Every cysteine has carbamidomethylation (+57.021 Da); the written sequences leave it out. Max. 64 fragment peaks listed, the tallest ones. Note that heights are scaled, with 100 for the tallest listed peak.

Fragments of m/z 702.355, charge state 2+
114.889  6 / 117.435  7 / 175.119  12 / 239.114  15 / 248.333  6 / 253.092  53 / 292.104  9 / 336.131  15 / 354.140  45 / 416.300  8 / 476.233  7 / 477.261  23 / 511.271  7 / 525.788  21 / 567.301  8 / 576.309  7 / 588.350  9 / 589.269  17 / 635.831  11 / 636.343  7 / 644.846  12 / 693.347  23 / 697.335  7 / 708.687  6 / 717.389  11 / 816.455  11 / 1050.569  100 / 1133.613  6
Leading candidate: DHTPHVEGDLKR 0.99
Modified residues: none
Formula: C59H94N20O20
Monoisotopic mass: 1402.6953 Da
Matched intensity: 83%
Bond coverage: 9 of 11
Protein's organism: Bacillus atrophaeus
Observed mass: 1402.695 Da
Explained peaks:
114.889  6 <n/a> / 117.435  7 <n/a> / 175.119  12 <y1> / 239.114  15 <int HT> / 248.333  6 <n/a> / 253.092  53 <b2> / 292.104  9 <n/a> / 336.131  15 <b3-18> / 354.140  45 <b3> / 416.300  8 <y3> / 476.233  7 <n/a> / 477.261  23 <y8^2> / 511.271  7 <n/a> / 525.788  21 <y9^2> / 567.301  8 <y10-18^2> / 576.309  7 <y10^2> / 588.350  9 <y5> / 589.269  17 <n/a> / 635.831  11 <y11-18^2> / 636.343  7 <n/a> / 644.846  12 <y11^2> / 693.347  23 <precursor-18^2> / 697.335  7 <n/a> / 708.687  6 <n/a> / 717.389  11 <y6> / 816.455  11 <y7> / 1050.569  100 <y9> / 1133.613  6 <y10-18>

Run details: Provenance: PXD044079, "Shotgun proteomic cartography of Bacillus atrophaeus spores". This one is from Bacillus atrophaeus ATCC 9372. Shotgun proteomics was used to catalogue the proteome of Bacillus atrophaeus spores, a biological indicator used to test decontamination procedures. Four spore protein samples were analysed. Cleavage enzyme: trypsin. The measurements were made on Q Exactive HF.